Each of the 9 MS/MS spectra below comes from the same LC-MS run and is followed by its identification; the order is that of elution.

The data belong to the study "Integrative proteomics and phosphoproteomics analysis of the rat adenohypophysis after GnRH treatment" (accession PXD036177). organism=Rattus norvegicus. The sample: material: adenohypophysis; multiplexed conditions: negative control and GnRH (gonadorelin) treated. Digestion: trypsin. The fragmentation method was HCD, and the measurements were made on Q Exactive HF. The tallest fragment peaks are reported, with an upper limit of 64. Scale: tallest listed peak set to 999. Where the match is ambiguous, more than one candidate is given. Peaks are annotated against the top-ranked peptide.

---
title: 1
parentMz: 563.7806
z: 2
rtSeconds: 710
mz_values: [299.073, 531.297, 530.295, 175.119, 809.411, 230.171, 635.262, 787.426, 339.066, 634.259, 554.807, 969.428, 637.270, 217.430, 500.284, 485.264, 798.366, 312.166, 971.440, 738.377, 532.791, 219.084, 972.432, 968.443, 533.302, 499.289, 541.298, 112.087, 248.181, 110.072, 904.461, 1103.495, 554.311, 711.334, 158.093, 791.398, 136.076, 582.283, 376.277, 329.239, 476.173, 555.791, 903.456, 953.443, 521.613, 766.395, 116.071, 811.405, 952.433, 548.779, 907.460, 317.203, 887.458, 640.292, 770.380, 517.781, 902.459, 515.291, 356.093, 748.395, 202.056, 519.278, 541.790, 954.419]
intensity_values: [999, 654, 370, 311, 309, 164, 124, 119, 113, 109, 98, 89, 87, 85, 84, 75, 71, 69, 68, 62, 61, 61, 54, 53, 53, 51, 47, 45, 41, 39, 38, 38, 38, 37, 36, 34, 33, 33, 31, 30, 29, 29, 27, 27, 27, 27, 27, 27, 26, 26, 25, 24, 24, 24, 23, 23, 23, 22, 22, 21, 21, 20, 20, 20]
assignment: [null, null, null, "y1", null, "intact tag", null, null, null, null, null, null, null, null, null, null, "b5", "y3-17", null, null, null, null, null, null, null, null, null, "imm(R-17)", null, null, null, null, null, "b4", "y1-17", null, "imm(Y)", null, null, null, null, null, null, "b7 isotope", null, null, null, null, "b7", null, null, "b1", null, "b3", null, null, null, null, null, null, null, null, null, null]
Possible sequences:
* [+229.1629]-SYC[+57.0215]ASPGR [0.90]
Calculated monoisotopic mass: 1125.5440 Da; Matched intensity: 16%

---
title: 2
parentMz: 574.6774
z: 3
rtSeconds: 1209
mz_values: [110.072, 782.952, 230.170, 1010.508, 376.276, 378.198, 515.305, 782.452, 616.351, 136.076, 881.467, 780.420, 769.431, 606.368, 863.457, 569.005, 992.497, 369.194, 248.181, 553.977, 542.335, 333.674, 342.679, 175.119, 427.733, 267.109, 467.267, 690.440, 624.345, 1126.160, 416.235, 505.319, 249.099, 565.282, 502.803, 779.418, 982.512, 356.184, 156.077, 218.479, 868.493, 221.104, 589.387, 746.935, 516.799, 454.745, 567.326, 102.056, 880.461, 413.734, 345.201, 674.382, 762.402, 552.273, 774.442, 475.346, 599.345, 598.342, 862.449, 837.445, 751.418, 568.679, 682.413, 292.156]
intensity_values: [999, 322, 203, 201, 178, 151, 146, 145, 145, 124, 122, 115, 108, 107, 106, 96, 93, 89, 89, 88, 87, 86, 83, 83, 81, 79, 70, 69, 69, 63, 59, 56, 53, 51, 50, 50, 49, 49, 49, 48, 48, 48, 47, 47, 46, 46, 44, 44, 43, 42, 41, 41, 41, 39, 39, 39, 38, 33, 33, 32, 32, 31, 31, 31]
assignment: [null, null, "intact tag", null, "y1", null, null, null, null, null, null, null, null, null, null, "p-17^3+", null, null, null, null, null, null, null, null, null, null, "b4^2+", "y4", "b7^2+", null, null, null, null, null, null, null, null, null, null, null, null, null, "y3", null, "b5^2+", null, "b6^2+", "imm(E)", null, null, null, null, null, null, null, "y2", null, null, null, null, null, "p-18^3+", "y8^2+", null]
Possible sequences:
* [+229.1629]-EK[+229.1629]GC[+57.0215]VTNVK[+229.1629] [0.90]
Calculated monoisotopic mass: 1721.0114 Da; Matched intensity: 17%

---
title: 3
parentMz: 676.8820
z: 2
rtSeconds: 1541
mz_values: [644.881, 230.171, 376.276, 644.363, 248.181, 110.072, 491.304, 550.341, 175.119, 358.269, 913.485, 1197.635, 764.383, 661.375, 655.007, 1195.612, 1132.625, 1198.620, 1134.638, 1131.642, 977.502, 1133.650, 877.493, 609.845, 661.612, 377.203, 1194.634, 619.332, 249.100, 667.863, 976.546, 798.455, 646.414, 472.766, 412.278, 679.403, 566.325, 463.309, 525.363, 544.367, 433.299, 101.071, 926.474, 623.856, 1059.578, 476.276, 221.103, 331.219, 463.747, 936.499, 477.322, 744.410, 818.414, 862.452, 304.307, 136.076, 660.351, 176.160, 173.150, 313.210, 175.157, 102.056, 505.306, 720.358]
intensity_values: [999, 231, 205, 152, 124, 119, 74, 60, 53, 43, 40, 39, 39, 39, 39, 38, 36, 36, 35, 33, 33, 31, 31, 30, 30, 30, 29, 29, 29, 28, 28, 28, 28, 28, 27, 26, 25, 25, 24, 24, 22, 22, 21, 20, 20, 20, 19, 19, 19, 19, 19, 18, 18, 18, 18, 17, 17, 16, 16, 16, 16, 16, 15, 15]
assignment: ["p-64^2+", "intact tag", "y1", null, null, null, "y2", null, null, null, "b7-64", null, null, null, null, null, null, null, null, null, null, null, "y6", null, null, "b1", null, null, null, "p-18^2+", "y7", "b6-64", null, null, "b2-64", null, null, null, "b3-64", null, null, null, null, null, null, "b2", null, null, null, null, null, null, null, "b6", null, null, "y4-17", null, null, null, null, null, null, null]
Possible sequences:
* [+229.1629]-M[+15.9949]VLSADDK[+229.1629] [0.90]
Calculated monoisotopic mass: 1351.7423 Da; Matched intensity: 52%

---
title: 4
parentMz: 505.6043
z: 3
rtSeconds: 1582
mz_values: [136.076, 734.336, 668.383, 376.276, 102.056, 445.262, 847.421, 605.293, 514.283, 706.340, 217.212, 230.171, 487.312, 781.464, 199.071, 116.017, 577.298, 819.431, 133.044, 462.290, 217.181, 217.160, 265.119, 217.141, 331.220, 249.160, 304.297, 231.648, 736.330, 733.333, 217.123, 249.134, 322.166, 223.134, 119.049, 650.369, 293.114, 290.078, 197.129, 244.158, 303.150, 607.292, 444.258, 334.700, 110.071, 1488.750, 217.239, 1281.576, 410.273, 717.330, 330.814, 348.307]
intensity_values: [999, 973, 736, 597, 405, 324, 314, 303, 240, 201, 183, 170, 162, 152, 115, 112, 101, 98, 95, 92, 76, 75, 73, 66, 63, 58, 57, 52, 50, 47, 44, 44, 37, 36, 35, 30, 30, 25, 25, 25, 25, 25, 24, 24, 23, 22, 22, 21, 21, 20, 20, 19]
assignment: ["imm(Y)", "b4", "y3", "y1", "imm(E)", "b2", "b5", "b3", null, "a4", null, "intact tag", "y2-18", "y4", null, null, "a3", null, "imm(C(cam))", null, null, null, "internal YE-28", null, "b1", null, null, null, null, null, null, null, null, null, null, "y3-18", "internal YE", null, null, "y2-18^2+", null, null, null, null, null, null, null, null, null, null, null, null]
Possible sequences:
* [+229.1629]-TNC[+57.0215]ELYEK[+229.1629] [0.99]
Calculated monoisotopic mass: 1513.7852 Da; Matched intensity: 76%

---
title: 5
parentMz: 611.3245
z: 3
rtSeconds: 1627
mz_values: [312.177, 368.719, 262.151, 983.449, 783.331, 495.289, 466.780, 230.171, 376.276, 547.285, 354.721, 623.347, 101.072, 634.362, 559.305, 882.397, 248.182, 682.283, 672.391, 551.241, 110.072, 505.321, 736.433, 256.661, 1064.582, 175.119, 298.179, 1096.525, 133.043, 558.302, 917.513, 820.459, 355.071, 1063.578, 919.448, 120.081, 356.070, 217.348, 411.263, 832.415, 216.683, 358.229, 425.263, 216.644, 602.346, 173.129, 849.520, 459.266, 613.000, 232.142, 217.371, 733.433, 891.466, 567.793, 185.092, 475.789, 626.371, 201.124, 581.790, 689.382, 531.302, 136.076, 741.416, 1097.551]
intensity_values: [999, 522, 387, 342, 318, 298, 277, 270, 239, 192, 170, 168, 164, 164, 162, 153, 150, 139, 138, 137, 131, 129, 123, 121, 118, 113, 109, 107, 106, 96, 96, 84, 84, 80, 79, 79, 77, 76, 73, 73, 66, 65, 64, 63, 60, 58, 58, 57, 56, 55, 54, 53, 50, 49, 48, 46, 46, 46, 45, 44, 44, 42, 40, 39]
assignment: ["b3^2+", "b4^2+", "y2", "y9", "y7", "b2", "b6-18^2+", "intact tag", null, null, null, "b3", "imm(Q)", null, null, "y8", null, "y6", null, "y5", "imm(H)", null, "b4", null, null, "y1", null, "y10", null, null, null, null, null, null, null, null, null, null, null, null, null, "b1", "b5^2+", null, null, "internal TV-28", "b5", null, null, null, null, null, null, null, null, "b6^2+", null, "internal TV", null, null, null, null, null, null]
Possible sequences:
* [+229.1629]-QHQLITVTMSSDSR [0.99]
Calculated monoisotopic mass: 1830.9461 Da; Matched intensity: 58%

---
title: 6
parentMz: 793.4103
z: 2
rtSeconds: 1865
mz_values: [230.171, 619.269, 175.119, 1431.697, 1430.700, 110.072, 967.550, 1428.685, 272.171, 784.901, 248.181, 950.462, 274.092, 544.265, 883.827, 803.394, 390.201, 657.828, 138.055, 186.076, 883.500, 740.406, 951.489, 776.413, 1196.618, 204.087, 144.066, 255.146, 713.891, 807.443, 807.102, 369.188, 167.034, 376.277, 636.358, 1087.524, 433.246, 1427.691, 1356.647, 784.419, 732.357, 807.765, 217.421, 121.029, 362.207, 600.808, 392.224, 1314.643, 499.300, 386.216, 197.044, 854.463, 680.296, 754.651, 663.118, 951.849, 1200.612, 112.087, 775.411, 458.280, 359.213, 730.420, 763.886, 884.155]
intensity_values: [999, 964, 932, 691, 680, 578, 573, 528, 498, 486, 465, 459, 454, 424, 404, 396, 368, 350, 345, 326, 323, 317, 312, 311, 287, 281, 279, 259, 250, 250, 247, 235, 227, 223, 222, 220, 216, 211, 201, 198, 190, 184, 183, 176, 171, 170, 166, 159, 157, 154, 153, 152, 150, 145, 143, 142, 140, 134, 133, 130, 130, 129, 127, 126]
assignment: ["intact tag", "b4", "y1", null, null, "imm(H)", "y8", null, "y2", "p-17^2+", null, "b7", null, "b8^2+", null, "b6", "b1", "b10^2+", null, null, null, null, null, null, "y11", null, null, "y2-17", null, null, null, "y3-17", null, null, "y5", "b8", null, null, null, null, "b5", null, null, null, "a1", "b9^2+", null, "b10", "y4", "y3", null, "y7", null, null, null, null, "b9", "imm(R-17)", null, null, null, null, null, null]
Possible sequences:
* [+229.1629]-C[+57.0215]GGDIAFHLNPR [0.99]
Calculated monoisotopic mass: 1584.8034 Da; Matched intensity: 49%

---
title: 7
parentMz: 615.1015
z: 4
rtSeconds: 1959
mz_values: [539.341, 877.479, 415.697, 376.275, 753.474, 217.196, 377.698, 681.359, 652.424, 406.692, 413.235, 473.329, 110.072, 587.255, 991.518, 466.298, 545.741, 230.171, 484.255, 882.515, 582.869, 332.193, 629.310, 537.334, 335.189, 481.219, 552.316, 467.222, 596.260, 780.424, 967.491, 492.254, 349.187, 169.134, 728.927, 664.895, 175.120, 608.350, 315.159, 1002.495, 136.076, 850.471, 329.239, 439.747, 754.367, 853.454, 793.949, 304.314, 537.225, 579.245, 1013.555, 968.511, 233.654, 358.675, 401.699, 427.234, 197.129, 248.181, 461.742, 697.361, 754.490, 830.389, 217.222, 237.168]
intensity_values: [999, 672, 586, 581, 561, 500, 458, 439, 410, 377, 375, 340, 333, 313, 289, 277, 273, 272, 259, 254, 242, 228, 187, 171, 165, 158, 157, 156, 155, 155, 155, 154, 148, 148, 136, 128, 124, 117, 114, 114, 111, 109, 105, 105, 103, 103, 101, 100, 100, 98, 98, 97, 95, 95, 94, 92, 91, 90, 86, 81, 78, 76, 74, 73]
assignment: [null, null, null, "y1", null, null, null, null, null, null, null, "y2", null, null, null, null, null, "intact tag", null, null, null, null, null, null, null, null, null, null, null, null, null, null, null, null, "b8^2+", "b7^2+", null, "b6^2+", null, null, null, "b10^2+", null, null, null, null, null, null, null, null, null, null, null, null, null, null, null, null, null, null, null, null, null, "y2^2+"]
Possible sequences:
* [+229.1629]-EQLK[+229.1629]EELQENPSTPK[+229.1629] [0.90]
Calculated monoisotopic mass: 2456.3731 Da; Matched intensity: 13%
Looks chimeric with: [+229.1629]-MMHSNMETLYK[+229.1629]/3 at m/z 614.98, with b2 492.254, y2 539.341, b3 629.310, y3 652.424, y4 753.474, b5 830.389, y5 882.515, y6 1013.555

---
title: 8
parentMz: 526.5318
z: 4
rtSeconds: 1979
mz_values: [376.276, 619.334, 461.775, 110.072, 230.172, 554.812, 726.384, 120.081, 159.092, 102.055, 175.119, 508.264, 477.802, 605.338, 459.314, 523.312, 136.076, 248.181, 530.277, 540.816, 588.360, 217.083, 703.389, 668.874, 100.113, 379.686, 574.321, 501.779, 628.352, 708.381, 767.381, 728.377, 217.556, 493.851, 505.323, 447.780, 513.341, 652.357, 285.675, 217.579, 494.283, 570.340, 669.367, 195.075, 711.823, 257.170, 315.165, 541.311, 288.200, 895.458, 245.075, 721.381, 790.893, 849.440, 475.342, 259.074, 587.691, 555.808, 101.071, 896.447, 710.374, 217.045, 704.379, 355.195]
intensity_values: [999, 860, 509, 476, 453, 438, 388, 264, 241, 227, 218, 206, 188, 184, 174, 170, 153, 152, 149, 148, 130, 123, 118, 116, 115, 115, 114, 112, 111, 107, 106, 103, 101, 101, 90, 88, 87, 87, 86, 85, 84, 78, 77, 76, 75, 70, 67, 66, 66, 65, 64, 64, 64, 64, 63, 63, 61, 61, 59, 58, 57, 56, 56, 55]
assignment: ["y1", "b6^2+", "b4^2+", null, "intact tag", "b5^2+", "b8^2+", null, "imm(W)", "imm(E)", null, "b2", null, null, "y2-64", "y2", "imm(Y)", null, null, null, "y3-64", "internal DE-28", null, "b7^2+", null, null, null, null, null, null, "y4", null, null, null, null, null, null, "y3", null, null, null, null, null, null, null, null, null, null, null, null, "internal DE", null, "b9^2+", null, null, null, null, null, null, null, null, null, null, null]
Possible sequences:
* [+229.1629]-YDGK[+229.1629]WEVDEM[+15.9949]K[+229.1629] [0.99]
Calculated monoisotopic mass: 2102.0963 Da; Matched intensity: 54%

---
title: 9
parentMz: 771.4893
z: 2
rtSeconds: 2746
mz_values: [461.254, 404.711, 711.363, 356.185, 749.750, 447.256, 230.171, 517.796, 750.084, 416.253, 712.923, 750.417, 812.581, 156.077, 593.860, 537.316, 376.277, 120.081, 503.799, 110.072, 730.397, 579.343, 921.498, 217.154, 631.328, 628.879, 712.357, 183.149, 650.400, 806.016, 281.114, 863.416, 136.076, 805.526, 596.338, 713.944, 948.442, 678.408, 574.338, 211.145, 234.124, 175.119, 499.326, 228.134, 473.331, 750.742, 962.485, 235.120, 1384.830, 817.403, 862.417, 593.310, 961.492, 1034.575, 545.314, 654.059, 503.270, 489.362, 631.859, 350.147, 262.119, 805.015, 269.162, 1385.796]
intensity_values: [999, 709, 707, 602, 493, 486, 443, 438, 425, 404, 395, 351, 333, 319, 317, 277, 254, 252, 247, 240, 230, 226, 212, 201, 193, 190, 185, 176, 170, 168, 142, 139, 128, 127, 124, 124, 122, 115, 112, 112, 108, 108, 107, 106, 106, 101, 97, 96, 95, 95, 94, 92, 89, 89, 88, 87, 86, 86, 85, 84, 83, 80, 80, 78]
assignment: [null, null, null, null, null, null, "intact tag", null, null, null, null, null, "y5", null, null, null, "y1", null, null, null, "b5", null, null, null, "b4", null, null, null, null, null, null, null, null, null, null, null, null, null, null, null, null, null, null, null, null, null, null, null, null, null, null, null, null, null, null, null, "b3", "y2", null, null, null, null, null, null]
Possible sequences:
* [+229.1629]-SGEQVPLLLK[+229.1629] [0.90]
Calculated monoisotopic mass: 1540.9594 Da; Matched intensity: 12%